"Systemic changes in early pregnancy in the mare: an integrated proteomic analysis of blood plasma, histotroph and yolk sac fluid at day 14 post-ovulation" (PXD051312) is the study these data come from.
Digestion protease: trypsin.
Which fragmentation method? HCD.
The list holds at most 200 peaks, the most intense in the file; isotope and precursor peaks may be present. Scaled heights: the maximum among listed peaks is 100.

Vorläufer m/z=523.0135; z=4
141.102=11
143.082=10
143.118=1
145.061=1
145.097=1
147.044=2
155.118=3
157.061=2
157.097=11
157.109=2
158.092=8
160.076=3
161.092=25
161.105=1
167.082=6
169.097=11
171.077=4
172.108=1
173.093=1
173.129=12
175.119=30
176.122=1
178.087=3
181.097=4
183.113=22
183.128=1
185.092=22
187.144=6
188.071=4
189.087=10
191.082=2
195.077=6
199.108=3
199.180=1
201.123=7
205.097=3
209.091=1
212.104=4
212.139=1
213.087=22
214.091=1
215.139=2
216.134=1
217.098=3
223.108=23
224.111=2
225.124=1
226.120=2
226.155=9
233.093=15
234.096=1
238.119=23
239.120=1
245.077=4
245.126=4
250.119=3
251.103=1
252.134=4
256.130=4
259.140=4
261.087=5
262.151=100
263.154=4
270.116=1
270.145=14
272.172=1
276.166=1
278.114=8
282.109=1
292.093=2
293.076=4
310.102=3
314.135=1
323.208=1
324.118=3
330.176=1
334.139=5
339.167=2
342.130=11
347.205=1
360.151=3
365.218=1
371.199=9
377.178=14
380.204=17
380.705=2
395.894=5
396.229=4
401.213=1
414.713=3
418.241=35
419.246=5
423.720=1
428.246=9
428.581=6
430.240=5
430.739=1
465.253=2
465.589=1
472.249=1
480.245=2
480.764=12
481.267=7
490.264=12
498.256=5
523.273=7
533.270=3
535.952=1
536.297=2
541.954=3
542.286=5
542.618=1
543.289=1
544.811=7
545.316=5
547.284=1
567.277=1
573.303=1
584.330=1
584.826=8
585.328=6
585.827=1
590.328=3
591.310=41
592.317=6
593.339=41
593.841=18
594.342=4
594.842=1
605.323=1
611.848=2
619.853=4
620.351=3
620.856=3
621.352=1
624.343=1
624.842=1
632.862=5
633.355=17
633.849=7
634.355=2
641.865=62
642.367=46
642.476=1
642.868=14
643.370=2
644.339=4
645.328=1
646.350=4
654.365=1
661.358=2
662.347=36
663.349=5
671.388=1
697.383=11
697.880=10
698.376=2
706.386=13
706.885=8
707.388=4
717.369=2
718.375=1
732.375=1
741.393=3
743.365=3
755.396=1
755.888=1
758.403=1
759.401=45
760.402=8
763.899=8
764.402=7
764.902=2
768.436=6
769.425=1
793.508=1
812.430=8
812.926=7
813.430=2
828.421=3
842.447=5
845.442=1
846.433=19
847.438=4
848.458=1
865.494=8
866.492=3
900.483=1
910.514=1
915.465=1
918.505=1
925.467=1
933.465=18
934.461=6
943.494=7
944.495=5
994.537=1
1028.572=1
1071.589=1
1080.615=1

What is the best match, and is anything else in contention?
1. TSYNPDEPPKTGRIDAATR (prob. 99%)

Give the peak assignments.
157.109	y1-H2O
158.092	y1-NH3
161.092	a2
171.077	b2-H2O
175.119	y1
176.122	y1+i
189.087	b2
259.140	y2-NH3
276.166	y2
323.208	internal PPK
324.118	internal PDE-H2O
330.176	y3-NH3
334.139	b3-H2O
342.130	internal PDE
347.205	y3
395.894	y11³⁺
396.229	y11³⁺+i
401.213	y4-NH3
418.241	y4
419.246	y4+i
428.246	y12³⁺
428.581	y12³⁺+i
430.240	y8²⁺
430.739	y8²⁺+i
472.249	y9-NH3²⁺
480.764	y9²⁺
481.267	y9²⁺+i
533.270	y5
536.297	y10-NH3²⁺
541.954	y15³⁺
542.286	y15³⁺+i
542.618	y15³⁺+2i
544.811	y10²⁺
545.316	y10²⁺+i
584.330	y11-H2O²⁺
584.826	y11-NH3²⁺
585.328	y11-NH3²⁺+i
585.827	y11-NH3²⁺+2i
593.339	y11²⁺
593.841	y11²⁺+i
594.342	y11²⁺+2i
594.842	y11²⁺+3i
632.862	y12-H2O²⁺
633.355	y12-NH3²⁺
641.865	y12²⁺
642.367	y12²⁺+i
642.868	y12²⁺+2i
643.370	y12²⁺+3i
646.350	y6
697.383	y13-H2O²⁺
697.880	y13-H2O²⁺+i
698.376	y13-H2O²⁺+2i
706.386	y13²⁺
706.885	y13²⁺+i
707.388	y13²⁺+2i
763.899	y14²⁺
764.402	y14²⁺+i
764.902	y14²⁺+2i
812.430	y15²⁺
812.926	y15²⁺+i
813.430	y15²⁺+2i
842.447	y8-NH3
943.494	y9-NH3
944.495	y9-NH3+i
1071.589	y10-NH3

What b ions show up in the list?
b2.

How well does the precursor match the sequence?
+0.6 ppm, based on a calculated m/z of 523.0132.